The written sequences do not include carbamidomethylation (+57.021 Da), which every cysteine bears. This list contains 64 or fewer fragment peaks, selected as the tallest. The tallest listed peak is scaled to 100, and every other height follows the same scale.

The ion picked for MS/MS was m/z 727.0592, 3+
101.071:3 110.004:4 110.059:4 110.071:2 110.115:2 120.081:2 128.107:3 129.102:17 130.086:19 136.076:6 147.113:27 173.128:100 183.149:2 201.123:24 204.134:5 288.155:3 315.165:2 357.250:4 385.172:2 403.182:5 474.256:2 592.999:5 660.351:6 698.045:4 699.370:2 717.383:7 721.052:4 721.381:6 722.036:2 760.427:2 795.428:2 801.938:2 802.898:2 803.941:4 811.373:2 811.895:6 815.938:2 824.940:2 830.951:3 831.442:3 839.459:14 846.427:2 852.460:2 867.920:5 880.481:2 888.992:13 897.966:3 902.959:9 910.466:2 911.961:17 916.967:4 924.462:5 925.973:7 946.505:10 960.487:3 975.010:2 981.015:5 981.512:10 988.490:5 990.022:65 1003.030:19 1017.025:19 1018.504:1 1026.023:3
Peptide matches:
- SISDVASPIRSFRTMSSPIK	high, 99%
Formula: C94H159N27O30S
Explained intensity: 76%
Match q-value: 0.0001
Source protein: Ankyrin-3 (ANK3, Q12955)
Protein positions: 1563-1582
Precursor neutral mass: 2178.156 Da
Labelled peaks: 173.128 is a2 | 990.022 is y18++ | 147.113 is y1 | 201.123 is b2 | 130.086 is y1-NH3 | 1017.025 is b19++ | 911.961 is b17++ | 129.102 is y1-H2O | 839.459 is y15++ | 888.992 is y16++ | 981.512 is y18-NH3++ | 946.505 is y17++ | 902.959 is b17-H2O++ | 721.381 is precursor-NH3+++ | 660.351 is y18+++ | 403.182 is b4 | 981.015 is y18-H2O++ | 803.941 is y14++ | 721.052 is precursor-H2O+++ | 698.045 is y19+++ | 357.250 is y3 | 830.951 is y15-NH3++ | 288.155 is b3 | 960.487 is b18++ | 120.081 is imm(F) | 880.481 is y16-NH3++ | 760.427 is y13++ | 795.428 is y14-NH3++ | 385.172 is b4-H2O

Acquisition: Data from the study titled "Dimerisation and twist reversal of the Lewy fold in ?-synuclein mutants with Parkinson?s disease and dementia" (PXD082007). Sample organism: Homo sapiens. Conditions of this sample: material: brain; extract: sarkosyl-insoluble fraction; clinical group: Parkinson's disease; method: label-free LC-MS/MS, Q Exactive Plus. Digestion of the proteins employed trypsin. The technique used to fragment the peptides was HCD.